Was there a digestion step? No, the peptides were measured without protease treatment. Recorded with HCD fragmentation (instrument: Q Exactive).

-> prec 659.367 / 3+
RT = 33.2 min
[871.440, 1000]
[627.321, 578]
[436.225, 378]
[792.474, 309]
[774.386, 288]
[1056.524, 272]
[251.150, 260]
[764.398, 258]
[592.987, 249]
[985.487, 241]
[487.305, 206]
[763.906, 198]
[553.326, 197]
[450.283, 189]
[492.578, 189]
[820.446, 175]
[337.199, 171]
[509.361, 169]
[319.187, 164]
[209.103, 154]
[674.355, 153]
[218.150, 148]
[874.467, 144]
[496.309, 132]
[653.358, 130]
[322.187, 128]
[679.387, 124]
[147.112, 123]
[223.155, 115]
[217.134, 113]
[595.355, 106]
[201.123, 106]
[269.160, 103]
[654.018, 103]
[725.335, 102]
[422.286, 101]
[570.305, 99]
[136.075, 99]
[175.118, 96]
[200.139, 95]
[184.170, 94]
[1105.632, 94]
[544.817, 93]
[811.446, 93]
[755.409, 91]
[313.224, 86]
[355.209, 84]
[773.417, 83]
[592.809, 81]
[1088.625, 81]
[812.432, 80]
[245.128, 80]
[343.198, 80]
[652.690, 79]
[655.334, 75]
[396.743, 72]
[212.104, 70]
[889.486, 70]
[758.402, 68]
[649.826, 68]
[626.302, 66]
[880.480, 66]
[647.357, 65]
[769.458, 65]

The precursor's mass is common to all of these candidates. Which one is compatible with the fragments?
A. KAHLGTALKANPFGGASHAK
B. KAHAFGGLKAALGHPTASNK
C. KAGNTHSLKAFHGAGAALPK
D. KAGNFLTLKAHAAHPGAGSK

A; KAHLGTALKANPFGGASHAK. Matched b and y ions per candidate: 22 for A, 4 for B, 2 for C and 3 for D.

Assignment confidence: very high
Fragment matches: 147.112 -> y1 +K; 218.150 -> y2 +A; 355.209 -> y3 +H; 570.305 -> y6 +GAS; 627.321 -> y7 +G; 774.386 -> y8 +F; 871.440 -> y9 +P; 436.225 -> y9²⁺; 985.487 -> y10 +N; 1056.524 -> y11 +A; 592.809 -> y12²⁺ +K; 763.906 -> y16²⁺; 820.446 -> y17²⁺ +L; 592.987 -> y18³⁺ +H; 200.139 -> b2 +KA; 337.199 -> b3 +H; 450.283 -> b4 +L; 679.387 -> b7 +GTA; 792.474 -> b8 +L; 396.743 -> b8²⁺; 496.309 -> b10²⁺ +KA; 553.326 -> b11²⁺ +N; 811.446 -> b17²⁺; 201.123 -> y2-NH3; 319.187 -> b3-H2O; 217.134 -> b4-NH3²⁺; 487.305 -> b10-H2O²⁺; 1088.625 -> b11-NH3; 544.817 -> b11-NH3²⁺; 422.286 -> a4; 653.358 -> precursor-H2O³⁺; 209.103 -> internal-AH; 212.104 -> internal-NP; 223.155 -> internal-HL-CO; 245.128 -> internal-PF; 251.150 -> internal-HL; 313.224 -> internal-ALK; 322.187 -> internal-AHL; 343.198 -> internal-LGTA